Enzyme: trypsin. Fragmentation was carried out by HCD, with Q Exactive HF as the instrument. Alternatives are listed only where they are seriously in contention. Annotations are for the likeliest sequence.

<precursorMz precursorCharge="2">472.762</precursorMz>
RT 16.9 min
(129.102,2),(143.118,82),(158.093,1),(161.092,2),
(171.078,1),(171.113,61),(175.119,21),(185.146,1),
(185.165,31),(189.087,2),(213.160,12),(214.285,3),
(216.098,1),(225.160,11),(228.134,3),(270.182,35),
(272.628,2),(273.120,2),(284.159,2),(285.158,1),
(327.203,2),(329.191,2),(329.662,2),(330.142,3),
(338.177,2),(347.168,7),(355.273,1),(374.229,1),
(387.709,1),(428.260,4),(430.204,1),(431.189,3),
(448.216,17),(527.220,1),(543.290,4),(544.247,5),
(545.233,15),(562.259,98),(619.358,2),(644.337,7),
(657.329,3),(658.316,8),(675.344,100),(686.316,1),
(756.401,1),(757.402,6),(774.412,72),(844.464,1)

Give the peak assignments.
a2 = 143.12, y1-NH3 = 158.09, b2 = 171.11, y1 = 175.12, internal IV-CO = 185.17, internal IV = 213.16, y4-NH3 2+ = 216.10, internal IN = 228.13, b3 = 270.18, y5-H2O 2+ = 272.63, y2-NH3 = 273.12, internal VIN = 327.20, y6-NH3 2+ = 329.66, y3-NH3 = 330.14, y6 2+ = 338.18, y3 = 347.17, y7 2+ = 387.71, y4-H2O = 430.20, y4-NH3 = 431.19, y4 = 448.22, y5-H2O = 544.25, y5-NH3 = 545.23, y5 = 562.26, y6-H2O = 657.33, y6-NH3 = 658.32, y6 = 675.34, y7-H2O = 756.40, y7 = 774.41

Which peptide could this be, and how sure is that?
GIVINTGDR, probability 0.99

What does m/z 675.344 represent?
At m/z 675.344 the ion is y6, which denotes the last 6 residues (INTGDR), charge 1+.

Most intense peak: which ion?
That's y6 at m/z 675.344, in other words the last 6 residues (INTGDR), charge 1+.